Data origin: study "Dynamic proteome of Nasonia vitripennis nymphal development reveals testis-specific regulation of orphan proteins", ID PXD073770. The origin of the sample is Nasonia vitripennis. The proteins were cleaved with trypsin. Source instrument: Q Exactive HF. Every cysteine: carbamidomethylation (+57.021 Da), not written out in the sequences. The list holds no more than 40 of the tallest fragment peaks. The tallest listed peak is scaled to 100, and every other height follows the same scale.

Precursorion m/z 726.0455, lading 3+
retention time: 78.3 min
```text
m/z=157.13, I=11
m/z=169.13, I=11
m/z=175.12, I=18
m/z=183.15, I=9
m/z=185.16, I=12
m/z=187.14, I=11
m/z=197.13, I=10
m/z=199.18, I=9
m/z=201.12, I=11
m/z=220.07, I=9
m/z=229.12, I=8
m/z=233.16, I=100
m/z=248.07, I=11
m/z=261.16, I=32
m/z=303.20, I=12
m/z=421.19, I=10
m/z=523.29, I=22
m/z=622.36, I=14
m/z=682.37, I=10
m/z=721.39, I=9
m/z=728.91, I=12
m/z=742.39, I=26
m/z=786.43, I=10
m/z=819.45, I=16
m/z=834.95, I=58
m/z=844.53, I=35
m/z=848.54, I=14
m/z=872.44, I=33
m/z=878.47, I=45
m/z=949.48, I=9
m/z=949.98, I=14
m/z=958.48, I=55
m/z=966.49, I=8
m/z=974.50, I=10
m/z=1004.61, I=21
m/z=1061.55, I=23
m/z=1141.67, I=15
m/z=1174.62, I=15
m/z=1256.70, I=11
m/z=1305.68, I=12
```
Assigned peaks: {"303.20": "y3", "523.29": "y5", "622.36": "y6", "1004.61": "y10", "1141.67": "y11", "1256.70": "y12", "728.91": "y14(2+)", "786.43": "y15(2+)", "834.95": "y16(2+)", "878.47": "y17(2+)", "958.48": "y18(2+)", "261.16": "b2", "421.19": "b3", "949.48": "y18-H2O(2+)", "949.98": "y18-NH3(2+)", "233.16": "a2", "201.12": "int SL", "220.07": "int CS-CO", "229.12": "int LD", "248.07": "int CS"}
Peptide: FLCSPDSLDHGVLIVGYGVK (99%)
Share of listed intensity explained: 61%; Bonds covered: 11 of 19; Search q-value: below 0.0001; Species: Nasonia vitripennis; Observed mass: 2175.115 Da; Order not fixed by the main ion series: F1-L2, S7-L8, G11-I14, G16-Y17, G18-K20